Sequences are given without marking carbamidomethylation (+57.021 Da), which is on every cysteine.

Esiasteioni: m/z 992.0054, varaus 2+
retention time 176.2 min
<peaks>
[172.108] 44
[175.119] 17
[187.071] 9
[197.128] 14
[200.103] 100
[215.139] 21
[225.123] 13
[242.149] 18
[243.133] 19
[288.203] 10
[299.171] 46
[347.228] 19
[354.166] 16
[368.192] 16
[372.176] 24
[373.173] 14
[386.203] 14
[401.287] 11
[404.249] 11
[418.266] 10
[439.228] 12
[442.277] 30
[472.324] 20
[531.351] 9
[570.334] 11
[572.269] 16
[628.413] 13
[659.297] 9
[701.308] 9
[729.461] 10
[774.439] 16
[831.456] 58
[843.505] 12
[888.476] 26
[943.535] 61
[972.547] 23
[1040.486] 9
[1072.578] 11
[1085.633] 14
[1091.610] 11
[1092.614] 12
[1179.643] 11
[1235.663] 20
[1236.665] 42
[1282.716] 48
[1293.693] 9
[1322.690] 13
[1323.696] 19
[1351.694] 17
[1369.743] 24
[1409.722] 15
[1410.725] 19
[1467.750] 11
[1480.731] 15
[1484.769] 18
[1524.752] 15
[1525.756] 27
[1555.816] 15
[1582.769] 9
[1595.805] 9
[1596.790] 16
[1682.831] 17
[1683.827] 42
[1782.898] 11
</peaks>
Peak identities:
* 175.119 = y1
* 187.071 = b2
* 442.277 = y4
* 570.334 = y5
* 701.308 = b7
* 943.535 = y8
* 1040.486 = b10
* 1072.578 = y9
* 1282.716 = y11
* 1369.743 = y12
* 1467.750 = y13-17
* 1484.769 = y13
* 1555.816 = y14
Leading candidate: GELQADSPLEPYLQPAVR, fairly high, 90%
PTMs: none; Intensity explained: 21%; Bonds covered: 10 of 17

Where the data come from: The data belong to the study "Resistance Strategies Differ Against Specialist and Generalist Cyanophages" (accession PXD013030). Recorded for this sample: organism: Synechococcus; treatment: uninfected. Digest: trypsin. Note that the data were acquired on Q Exactive with HCD fragmentation.